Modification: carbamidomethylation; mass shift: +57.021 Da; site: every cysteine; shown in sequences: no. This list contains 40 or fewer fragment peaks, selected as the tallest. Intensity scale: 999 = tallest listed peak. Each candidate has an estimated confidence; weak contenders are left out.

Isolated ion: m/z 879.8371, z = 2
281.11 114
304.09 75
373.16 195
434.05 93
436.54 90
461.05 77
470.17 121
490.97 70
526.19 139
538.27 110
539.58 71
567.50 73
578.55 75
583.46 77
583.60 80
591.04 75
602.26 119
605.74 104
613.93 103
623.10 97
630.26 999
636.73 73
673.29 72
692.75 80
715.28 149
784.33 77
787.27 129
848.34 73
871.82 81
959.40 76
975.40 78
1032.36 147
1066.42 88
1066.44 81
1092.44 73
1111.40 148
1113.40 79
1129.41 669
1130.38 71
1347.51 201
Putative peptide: DAAPAGM[+15.9949]PGGMGGM[+15.9949]GGMDF, strong
Modified residues: oxidation on M7 and oxidation on M14
Molecular formula: C70H107N19O26S4
Matched intensity: 56%
Neutral mass: 1757.660 Da
Order not shown by the fragments: D1-M7, G10-M11, G12-M14, D18-F19
Marked peaks:
281.11 114 y2
304.09 75 int GMD
373.16 195 int PAGM[+15.9949]
434.05 93 unassigned
436.54 90 unassigned
461.05 77 unassigned
470.17 121 unassigned
490.97 70 unassigned
526.19 139 y5
538.27 110 unassigned
539.58 71 unassigned
567.50 73 unassigned
578.55 75 unassigned
583.46 77 unassigned
583.60 80 unassigned
591.04 75 unassigned
602.26 119 a7
605.74 104 unassigned
613.93 103 unassigned
623.10 97 unassigned
630.26 999 b7
636.73 73 unassigned
673.29 72 unassigned
692.75 80 unassigned
715.28 149 unassigned
784.33 77 b9
787.27 129 y8
848.34 73 unassigned
871.82 81 unassigned
959.40 76 unassigned
975.40 78 unassigned
1032.36 147 y11
1066.42 88 unassigned
1066.44 81 unassigned
1092.44 73 unassigned
1111.40 148 y12-H2O
1113.40 79 unassigned
1129.41 669 y12
1130.38 71 unassigned
1347.51 201 b16

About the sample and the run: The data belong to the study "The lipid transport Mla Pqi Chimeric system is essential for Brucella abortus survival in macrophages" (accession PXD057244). Organism of origin: Brucella abortus. The protease used was trypsin. Measured on timsTOF Pro.